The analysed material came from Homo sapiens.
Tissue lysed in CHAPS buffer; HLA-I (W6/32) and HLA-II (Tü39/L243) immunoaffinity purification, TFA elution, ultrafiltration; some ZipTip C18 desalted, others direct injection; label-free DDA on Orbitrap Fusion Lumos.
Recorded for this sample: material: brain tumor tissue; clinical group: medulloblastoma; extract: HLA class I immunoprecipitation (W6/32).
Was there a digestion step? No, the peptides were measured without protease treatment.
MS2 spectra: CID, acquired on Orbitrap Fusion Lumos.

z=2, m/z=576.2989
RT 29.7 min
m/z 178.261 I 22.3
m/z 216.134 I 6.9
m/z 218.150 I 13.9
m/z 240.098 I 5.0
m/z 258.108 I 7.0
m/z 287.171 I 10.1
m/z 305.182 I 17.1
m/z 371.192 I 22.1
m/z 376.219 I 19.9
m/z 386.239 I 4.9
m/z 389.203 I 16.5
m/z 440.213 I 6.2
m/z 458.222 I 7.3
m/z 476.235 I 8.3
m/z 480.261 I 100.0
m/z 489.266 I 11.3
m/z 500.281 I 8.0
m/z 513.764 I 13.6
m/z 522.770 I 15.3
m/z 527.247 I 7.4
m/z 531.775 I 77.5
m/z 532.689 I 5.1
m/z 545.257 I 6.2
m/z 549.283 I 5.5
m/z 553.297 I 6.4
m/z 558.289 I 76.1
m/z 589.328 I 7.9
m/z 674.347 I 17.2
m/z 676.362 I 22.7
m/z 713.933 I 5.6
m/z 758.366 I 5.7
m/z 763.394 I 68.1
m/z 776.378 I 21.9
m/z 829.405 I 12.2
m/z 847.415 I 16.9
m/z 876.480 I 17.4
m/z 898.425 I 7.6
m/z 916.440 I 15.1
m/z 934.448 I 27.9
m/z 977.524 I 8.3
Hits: {"SSTISSNVASKA": 0.99}
Modifications: none | Elemental formula: C46H82N14O20 | Error: +0.2 ppm | Share of listed intensity explained: 75% | Organism: Homo sapiens | Precursor neutral mass: 1150.583 Da
Peaks accounted for:
m/z 178.261 I 22.3 (none)
m/z 216.134 I 6.9 (int. SK)
m/z 218.150 I 13.9 (y2)
m/z 240.098 I 5.0 (none)
m/z 258.108 I 7.0 (b3-H2O)
m/z 287.171 I 10.1 (y3-H2O)
m/z 305.182 I 17.1 (y3)
m/z 371.192 I 22.1 (b4-H2O)
m/z 376.219 I 19.9 (y4)
m/z 386.239 I 4.9 (int. VASK)
m/z 389.203 I 16.5 (b4)
m/z 440.213 I 6.2 (none)
m/z 458.222 I 7.3 (b5-H2O)
m/z 476.235 I 8.3 (b5)
m/z 480.261 I 100.0 (y10-H2O^2+)
m/z 489.266 I 11.3 (y10^2+)
m/z 500.281 I 8.0 (none)
m/z 513.764 I 13.6 (none)
m/z 522.770 I 15.3 (b11-H2O^2+)
m/z 527.247 I 7.4 (none)
m/z 531.775 I 77.5 (b11^2+)
m/z 532.689 I 5.1 (none)
m/z 545.257 I 6.2 (b6-H2O)
m/z 549.283 I 5.5 (none)
m/z 553.297 I 6.4 (none)
m/z 558.289 I 76.1 (none)
m/z 589.328 I 7.9 (y6)
m/z 674.347 I 17.2 (none)
m/z 676.362 I 22.7 (y7)
m/z 713.933 I 5.6 (none)
m/z 758.366 I 5.7 (b8-H2O)
m/z 763.394 I 68.1 (y8)
m/z 776.378 I 21.9 (b8)
m/z 829.405 I 12.2 (b9-H2O)
m/z 847.415 I 16.9 (b9)
m/z 876.480 I 17.4 (y9)
m/z 898.425 I 7.6 (none)
m/z 916.440 I 15.1 (b10-H2O)
m/z 934.448 I 27.9 (b10)
m/z 977.524 I 8.3 (y10)